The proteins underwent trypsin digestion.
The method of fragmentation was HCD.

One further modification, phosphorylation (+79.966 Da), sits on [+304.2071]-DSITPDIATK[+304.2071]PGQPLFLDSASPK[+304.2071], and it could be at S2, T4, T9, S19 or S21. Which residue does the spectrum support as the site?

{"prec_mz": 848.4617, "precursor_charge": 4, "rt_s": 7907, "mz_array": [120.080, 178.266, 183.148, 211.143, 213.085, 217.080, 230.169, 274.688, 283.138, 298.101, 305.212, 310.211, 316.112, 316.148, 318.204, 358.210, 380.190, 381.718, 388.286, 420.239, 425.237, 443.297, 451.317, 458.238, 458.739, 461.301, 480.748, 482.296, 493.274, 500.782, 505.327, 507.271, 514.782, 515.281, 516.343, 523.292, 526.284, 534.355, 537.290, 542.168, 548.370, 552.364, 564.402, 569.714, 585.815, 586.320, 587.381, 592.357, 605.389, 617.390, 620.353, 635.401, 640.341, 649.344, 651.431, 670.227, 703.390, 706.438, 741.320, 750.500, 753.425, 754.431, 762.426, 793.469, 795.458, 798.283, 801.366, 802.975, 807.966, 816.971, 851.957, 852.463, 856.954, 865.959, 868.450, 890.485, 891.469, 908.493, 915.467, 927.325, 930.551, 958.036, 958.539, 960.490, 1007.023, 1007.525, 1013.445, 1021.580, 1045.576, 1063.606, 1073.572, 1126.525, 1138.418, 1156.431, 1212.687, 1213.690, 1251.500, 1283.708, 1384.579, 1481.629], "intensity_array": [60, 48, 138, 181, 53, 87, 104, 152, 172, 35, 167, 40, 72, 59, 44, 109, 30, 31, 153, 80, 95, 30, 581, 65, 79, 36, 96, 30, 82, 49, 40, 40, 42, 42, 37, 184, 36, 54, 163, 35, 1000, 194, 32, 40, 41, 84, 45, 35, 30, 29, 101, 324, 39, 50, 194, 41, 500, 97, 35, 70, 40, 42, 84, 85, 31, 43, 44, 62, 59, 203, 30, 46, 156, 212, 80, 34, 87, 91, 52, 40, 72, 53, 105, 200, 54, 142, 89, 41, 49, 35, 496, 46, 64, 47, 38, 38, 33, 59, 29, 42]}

With the modification on T4 there is a fit to b2 at 507.271 and b3 at 620.353; with it on S2 there is not. Checked against b4 at 801.366, b6 at 1013.445 and b7 at 1126.525: T4 fits, no fit for T9. Judged by b10++ at 865.959, y6 at 908.493 and b6 at 1013.445, the fit is to T4 and not to S19. It is on T4, making the peptide [+304.2071]-DSIT[+79.9663]PDIATK[+304.2071]PGQPLFLDSASPK[+304.2071].

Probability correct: 99%
Marked peaks: 120.080 imm(F); 183.148 internal PL-CO; 211.143 internal PL; 213.085 internal PD; 274.688 y2++; 283.138 internal PGQ; 305.212 cleaved tag; 316.148 internal LDS; 318.204 y3++; 358.210 internal PLF; 380.190 internal PGQP; 420.239 b1; 451.317 y1; 493.274 internal PGQPL; 507.271 b2; 516.343 internal TK[+304.2071]-H2O; 534.355 internal TK[+304.2071]; 548.370 y2; 586.320 internal PLFLD; 587.381 internal K[+304.2071]PG; 592.357 a3; 605.389 internal ATK[+304.2071]; 617.390 y3-H2O; 620.353 b3; 635.401 y3; 640.341 internal PGQPLF; 703.390 b4-H3PO4; 706.438 y4; 793.469 y5; 801.366 b4; 816.971 b10-H3PO4++; 856.954 b10-H2O++; 865.959 b10++; 890.485 y6-H2O; 891.469 y6-NH3; 908.493 y6; 915.467 b6-H3PO4; 930.551 internal PDIATK[+304.2071]; 958.036 b13-H3PO4++; 958.539 b13-H3PO4++ M+1; 1007.023 b13++; 1013.445 b6; 1021.580 y7; 1126.525 b7